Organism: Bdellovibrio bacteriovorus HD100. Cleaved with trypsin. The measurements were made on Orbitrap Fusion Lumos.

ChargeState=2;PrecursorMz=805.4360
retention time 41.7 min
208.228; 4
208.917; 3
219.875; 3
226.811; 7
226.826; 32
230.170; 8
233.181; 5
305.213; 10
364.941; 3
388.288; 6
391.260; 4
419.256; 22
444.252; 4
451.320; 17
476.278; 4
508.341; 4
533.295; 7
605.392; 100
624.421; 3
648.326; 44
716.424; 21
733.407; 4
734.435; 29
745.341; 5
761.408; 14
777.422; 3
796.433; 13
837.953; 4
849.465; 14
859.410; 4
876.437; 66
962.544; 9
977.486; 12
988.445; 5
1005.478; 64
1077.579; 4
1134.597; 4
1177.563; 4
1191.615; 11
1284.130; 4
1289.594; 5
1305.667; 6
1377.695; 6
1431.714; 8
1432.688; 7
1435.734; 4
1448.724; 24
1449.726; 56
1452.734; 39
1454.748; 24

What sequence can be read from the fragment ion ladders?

The precursor at m/z 805.4360, charge 2+, has a neutral mass of 1608.857 Da.

y series, C-terminal residue first, counted from water plus a proton (19.018):
y1 451.320: +432.302 = K(+304.21)
y2 508.341: +57.021 = G
y3 605.392: +97.051 = P
y4 734.435: +129.043 = E
y5 849.465: +115.030 = D
y6 962.544: +113.079 = L/I
y7 1077.579: +115.035 = D
y8 1134.597: +57.018 = G
y9 1191.615: +57.018 = G
MH+ minus the last y ion: 418.25 = N with the terminal +304.21

b series, N-terminal end first, starting from the mass of a proton (1.007):
b1 419.256: +418.249 = N with the terminal +304.21
b2 476.278: +57.022 = G
b3 533.295: +57.017 = G
b4 648.326: +115.031 = D
b5 761.408: +113.082 = L/I
b6 876.437: +115.029 = D
b7 1005.478: +129.041 = E
Step from the last b ion to MH+ less water: 586.38 = a gap of unknown composition

matched_peptide = (+304.21)-NGGDIDEPGK(+304.21); calculated_mass = 1608.860 Da. The mass differences alone cannot distinguish L from I.

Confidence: almost certain, 99%
Explained peaks:
whole tag	305.213
a1	391.260
b1	419.256
y1	451.320
b2	476.278
y2	508.341
b3	533.295
y3	605.392
b4	648.326
y4-H2O	716.424
y4	734.435
b5	761.408
parent-H2O^2+	796.433
y5	849.465
b6-NH3	859.410
b6	876.437
y6	962.544
a7	977.486
b7-NH3	988.445
b7	1005.478
y7	1077.579
y8	1134.597
y9	1191.615